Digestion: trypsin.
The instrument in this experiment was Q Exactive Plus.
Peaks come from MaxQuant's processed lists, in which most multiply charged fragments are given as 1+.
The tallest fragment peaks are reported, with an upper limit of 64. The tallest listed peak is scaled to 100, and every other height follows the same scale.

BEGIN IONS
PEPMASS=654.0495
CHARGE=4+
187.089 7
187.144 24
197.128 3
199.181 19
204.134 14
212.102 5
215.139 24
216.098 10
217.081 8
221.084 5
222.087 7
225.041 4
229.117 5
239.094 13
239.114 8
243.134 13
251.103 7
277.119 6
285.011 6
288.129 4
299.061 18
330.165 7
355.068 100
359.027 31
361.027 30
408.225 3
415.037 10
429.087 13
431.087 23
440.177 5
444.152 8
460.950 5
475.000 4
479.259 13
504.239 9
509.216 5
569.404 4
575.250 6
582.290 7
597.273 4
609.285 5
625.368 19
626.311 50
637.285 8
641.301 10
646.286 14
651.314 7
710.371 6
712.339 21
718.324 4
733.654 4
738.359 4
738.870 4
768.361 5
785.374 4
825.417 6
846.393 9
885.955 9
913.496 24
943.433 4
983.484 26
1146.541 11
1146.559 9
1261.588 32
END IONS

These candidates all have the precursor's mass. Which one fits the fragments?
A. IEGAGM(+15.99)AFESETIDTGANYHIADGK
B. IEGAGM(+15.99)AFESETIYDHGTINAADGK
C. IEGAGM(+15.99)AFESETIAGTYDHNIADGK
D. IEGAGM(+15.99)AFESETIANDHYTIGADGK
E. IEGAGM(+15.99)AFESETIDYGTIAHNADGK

It is E, IEGAGM(+15.99)AFESETIDYGTIAHNADGK. Matches (b and y ions) = 9 for A, 8 for B, 7 for C, 7 for D and 13 for E.

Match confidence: very high
Identified fragments:
| m/z | ion |
|---|---|
| 204.13 | y2+ |
| 504.24 | y5+ |
| 641.30 | y6+ |
| 712.34 | y7+ |
| 825.42 | y8+ |
| 983.48 | y10+ |
| 1146.56 | y11+ |
| 1261.59 | y12+ |
| 738.36 | y14++ |
| 846.39 | y16++ |
| 243.13 | b2+ |
| 575.25 | b6+ |
| 646.29 | b7+ |
| 187.09 | y4-NH3++ |
| 582.29 | b7-CH4SO+ |
| 215.14 | a2+ |
| 330.17 | internal TID |